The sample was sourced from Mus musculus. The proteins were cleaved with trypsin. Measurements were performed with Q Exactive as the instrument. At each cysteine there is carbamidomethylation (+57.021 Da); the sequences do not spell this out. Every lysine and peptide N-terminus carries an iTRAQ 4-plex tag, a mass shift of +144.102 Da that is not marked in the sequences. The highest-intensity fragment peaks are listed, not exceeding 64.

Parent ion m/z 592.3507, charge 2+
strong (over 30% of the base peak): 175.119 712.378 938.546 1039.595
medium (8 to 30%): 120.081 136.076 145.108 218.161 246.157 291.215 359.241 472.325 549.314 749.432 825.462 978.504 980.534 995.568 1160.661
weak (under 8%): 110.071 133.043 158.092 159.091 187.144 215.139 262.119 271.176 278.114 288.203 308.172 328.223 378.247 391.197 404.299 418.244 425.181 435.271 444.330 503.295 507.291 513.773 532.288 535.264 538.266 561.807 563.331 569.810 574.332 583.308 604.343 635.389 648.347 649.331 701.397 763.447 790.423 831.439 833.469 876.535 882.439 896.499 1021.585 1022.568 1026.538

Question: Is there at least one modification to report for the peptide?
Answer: No, none to report.

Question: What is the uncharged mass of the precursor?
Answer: Subtract 1.00728 from the m/z and multiply the result by 2: 1182.687 Da.

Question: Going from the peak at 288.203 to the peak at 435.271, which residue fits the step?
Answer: With a residue mass of 147.068, phenylalanine (F) matches the gap of 147.068.

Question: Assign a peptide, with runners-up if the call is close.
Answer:
#1 TLLYNFIR - confident

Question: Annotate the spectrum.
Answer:
120.081  immonium F
136.076  immonium Y
145.108  intact tag
158.092  y1-NH3
175.119  y1
218.161  a1
246.157  b1
262.119  NF internal
271.176  y2-NH3
278.114  YN internal
288.203  y2
359.241  b2
391.197  LYN internal
418.244  y3-NH3
425.181  YNF internal
435.271  y3
444.330  a3
472.325  b3
532.288  y4-NH3
538.266  LYNF internal
549.314  y4
635.389  b4
712.378  y5
749.432  b5
825.462  y6
896.499  b6
938.546  y7